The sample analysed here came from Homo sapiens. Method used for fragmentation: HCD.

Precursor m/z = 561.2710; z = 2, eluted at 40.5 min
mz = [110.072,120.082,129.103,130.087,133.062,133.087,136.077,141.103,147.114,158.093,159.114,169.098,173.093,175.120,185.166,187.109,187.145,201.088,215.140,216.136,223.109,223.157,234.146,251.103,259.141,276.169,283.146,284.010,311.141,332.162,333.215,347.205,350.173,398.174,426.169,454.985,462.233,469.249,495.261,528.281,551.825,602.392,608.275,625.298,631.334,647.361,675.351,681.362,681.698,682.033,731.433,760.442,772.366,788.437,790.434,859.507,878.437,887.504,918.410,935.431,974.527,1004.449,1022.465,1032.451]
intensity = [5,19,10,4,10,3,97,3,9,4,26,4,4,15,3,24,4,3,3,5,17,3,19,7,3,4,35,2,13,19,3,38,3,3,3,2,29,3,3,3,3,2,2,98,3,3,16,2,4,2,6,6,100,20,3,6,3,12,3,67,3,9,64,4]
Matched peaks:
* 120.082 = Imm-F
* 136.077 = Imm-Y
* 158.093 = y1-NH3
* 159.114 = a2
* 169.098 = b2-H2O
* 173.093 = int(AT)
* 175.120 = y1
* 187.109 = b2
* 223.109 = y4-NH3(2+)
* 251.103 = int(SY)
* 259.141 = y2-NH3
* 276.169 = y2
* 283.146 = int(YF-CO)
* 311.141 = int(YF)
* 332.162 = b3-H2O
* 347.205 = y3
* 350.173 = b3
* 398.174 = int(SYF)
* 426.169 = int(FYD)
* 462.233 = y4
* 608.275 = y5-NH3
* 625.298 = y5
* 772.366 = y6
* 918.410 = y7-NH3
* 935.431 = y7
* 1004.449 = y8-H2O
* 1022.465 = y8
Best match: VSYFYDATR
Posterior probability: 99%
Calculated mass: 1120.5189 Da | Precursor error: +7.6 ppm | Matched intensity: 79% | Cleavages seen: 8 of 8 | Protein's organism: Homo sapiens | Neutral mass: 1120.527 Da | Stretches of unproven order: none